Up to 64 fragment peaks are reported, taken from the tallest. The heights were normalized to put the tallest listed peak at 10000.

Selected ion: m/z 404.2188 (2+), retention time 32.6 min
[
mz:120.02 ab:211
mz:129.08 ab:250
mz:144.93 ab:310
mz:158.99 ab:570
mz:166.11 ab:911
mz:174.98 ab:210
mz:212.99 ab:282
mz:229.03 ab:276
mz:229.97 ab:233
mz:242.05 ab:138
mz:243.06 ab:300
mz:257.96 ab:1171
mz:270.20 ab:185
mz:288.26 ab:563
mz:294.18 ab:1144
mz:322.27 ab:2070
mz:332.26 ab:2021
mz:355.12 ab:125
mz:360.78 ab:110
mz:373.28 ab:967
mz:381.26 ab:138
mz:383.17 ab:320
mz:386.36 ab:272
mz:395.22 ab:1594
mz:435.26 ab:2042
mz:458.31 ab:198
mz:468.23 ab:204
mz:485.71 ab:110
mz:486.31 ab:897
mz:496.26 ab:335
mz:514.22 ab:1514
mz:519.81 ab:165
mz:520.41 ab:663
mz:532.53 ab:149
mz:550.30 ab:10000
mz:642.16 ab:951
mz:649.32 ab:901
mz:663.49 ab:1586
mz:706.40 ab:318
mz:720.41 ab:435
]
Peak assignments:
174.98 → y1
322.27 → y2
435.26 → y3
550.30 → y4
663.49 → y5
332.26 → y5^2+
720.41 → y6
144.93 → b2
257.96 → b3
373.28 → b4
486.31 → b5
468.23 → b5-H2O
395.22 → precursor-H2O^2+
120.02 → imm. F
First choice: SGIDIFR
Match confidence: 90%
Calculated monoisotopic mass: 806.4287 Da
Backbone bonds with an ion: 6 of 6
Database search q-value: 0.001
Observed mass: 806.423 Da
Order not shown by the fragments: none

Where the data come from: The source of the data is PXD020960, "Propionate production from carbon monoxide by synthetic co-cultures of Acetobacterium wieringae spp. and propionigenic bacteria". Species listed for the study: Acetobacterium wieringae and Anaerotignum neopropionicum DSM 3847. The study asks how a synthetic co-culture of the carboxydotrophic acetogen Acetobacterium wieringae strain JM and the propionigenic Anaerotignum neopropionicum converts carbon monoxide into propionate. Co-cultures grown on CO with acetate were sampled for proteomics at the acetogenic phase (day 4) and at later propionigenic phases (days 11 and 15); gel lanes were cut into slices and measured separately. Recorded for this sample: strain: Acetobacterium wieringae strain JM + Anaerotignum neopropionicum DSM 3847; material: cell pellet; treatment: carbon monoxide with 20 mM acetate; medium: basal medium with 1 mM formate, 0.1 g/L yeast extract, 20 mM acetate, CO/N2/CO2 (50:30:20) headspace; time: day 15; extract: SDS lysate, in-gel trypsin digest; fraction: gel slice 1. Enzyme used for proteolysis: trypsin. Acquisition: CID on LTQ Orbitrap. Fragment tolerance: 0.5 m/z.